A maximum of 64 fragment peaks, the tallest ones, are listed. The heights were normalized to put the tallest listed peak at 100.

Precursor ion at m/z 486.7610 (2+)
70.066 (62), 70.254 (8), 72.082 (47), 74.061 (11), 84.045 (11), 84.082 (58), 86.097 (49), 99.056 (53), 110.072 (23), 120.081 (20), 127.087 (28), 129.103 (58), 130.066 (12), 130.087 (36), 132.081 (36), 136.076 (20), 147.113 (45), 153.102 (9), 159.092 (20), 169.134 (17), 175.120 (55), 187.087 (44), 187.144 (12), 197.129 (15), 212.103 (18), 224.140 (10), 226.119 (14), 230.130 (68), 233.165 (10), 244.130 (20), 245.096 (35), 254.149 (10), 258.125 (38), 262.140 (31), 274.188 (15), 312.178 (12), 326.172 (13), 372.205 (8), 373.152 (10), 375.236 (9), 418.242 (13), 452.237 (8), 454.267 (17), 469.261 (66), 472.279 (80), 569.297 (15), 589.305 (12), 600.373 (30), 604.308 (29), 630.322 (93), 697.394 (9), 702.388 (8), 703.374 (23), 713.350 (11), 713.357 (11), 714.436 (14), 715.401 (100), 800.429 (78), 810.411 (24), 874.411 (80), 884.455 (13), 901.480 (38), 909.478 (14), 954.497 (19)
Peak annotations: 147.113 is y1 | 262.140 is y2 | 472.279 is y4 | 600.373 is y5 | 715.401 is y6 | 901.480 is y7 | 258.125 is b2 | 373.152 is b3 | 129.103 is y1-H2O | 130.087 is y1-NH3 | 244.130 is y2-H2O | 454.267 is y4-H2O | 697.394 is y6-H2O | 884.455 is y7-NH3 | 230.130 is a2 | 326.172 is internal PID | 70.066 is P immonium | 84.082 is K-NH3 immonium | 86.097 is L/I immonium | 159.092 is W immonium
Possible identities: {"AWDKPIDK": "99%"}
PTMs: none
Calculated mass: 971.5076 Da
Mass error: -0.2 ppm
Explained intensity: 42%
Backbone bonds with an ion: 6 of 7
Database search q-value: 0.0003
Protein match: Carbonic anhydrase (HWQ14_17920, A0A7H8UIL3)
Position in protein: 137-144
Taxon: Enterobacter cloacae
Measured neutral mass: 971.507 Da

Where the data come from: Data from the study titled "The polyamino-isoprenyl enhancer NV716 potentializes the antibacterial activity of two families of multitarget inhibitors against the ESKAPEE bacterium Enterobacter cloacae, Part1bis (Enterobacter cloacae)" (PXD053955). Sample source (organism): Enterobacter cloacae. Sample conditions: strain: ATCC 23355; material: cell lysate; extract: streptavidin enrichment of click-labelled proteins. The proteins had been digested by trypsin. Instrument of acquisition: Q Exactive Plus. Multiply charged fragments may be listed at their singly charged m/z, since the data were charge-deconvoluted.